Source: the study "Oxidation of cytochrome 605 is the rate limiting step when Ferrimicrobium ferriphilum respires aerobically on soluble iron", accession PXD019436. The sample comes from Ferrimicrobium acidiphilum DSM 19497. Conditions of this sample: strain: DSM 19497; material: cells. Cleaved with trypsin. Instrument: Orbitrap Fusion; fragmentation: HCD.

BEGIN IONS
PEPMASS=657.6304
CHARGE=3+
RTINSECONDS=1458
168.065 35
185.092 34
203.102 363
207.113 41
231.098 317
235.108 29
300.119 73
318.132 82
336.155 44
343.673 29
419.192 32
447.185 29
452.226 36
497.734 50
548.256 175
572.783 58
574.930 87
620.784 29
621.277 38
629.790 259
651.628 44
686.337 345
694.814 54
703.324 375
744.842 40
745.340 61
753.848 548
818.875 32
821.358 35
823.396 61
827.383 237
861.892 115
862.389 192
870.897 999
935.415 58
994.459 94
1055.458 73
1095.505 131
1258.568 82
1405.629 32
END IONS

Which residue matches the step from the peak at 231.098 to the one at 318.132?
Spacing 87.034 -> serine (S), residue mass 87.032.

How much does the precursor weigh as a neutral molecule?
1969.869 Da, where the mass equals 3 times (m/z − 1.00728).

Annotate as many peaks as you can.
a2 = 203.102, internal SF-CO = 207.113, b2 = 231.098, internal SF = 235.108, b3-H2O = 300.119, b3 = 318.132, internal SFT = 336.155, y5++ = 343.673, b4-H2O = 447.185, y3 = 452.226, y8++ = 497.734, y9++ = 548.256, y10-H2O++ = 620.784, y10-NH3++ = 621.277, y10++ = 629.790, prec-H2O+++ = 651.628, y5 = 686.337, y11-NH3++ = 694.814, y11++ = 703.324, y12-H2O++ = 744.842, y12-NH3++ = 745.340, y12++ = 753.848, y13-NH3++ = 818.875, y6 = 823.396, y13++ = 827.383, y14-H2O++ = 861.892, y14-NH3++ = 862.389, y14++ = 870.897, y15++ = 935.415, y8 = 994.459, y9 = 1095.505, y10 = 1258.568, y11 = 1405.629

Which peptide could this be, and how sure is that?
TESFTFYTGNHPHNYR
Match confidence: confident

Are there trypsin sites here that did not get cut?
None were missed.

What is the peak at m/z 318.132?
It is b3 at m/z 318.132: the first 3 residues (TES), charge 1+.